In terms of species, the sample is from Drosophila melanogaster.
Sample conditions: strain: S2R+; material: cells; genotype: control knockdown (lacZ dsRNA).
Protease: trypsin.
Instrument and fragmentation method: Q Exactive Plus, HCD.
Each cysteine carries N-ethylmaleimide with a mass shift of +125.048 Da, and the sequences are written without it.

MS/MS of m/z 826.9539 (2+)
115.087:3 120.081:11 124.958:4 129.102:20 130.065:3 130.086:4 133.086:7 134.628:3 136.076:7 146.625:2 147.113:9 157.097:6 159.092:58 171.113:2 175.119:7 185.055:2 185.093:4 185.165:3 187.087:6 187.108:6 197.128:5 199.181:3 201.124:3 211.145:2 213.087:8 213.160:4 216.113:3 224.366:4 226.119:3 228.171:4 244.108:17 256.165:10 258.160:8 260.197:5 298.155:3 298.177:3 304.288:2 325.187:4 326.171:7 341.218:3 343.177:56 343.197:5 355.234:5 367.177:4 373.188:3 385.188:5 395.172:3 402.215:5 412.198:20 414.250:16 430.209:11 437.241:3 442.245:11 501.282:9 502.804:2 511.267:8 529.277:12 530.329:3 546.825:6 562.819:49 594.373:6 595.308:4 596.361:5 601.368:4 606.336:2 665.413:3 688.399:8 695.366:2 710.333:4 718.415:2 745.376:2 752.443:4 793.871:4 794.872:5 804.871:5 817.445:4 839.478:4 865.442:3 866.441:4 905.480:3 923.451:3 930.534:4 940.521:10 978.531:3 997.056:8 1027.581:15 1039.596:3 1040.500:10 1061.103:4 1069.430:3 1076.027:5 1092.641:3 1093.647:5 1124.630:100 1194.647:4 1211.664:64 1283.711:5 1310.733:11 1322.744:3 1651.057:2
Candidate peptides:
1. VGWVSPPLESANGVIK (99%)
Modifications: none
Theoretical neutral mass: 1651.8934 Da
Error: -0.1 ppm
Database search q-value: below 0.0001
Residues the ladder does not order: V1-G2, N12-V14
What each peak is: 129.102 [a2]; 130.086 [y1-NH3]; 147.113 [y1]; 157.097 [b2]; 159.092 [imm(W)]; 185.093 [int(SP)]; 185.165 [int(VI-CO)]; 187.108 [int(VS)]; 211.145 [int(PL)]; 213.160 [int(VI)]; 216.113 [int(GW-CO)]; 244.108 [int(GW)]; 260.197 [y2]; 343.177 [b3]; 373.188 [int(WVS)]; 414.250 [a4]; 430.209 [int(GWVS)]; 437.241 [int(PPLE)]; 442.245 [b4]; 501.282 [a5]; 511.267 [b5-H2O]; 529.277 [b5]; 530.329 [y5]; 562.819 [y11 2+]; 595.308 [int(PPLESA)]; 601.368 [y6]; 606.336 [y12 2+]; 688.399 [y7]; 817.445 [y8]; 930.534 [y9]; 1027.581 [y10]; 1124.630 [y11]; 1194.647 [y12-NH3]; 1211.664 [y12]; 1310.733 [y13]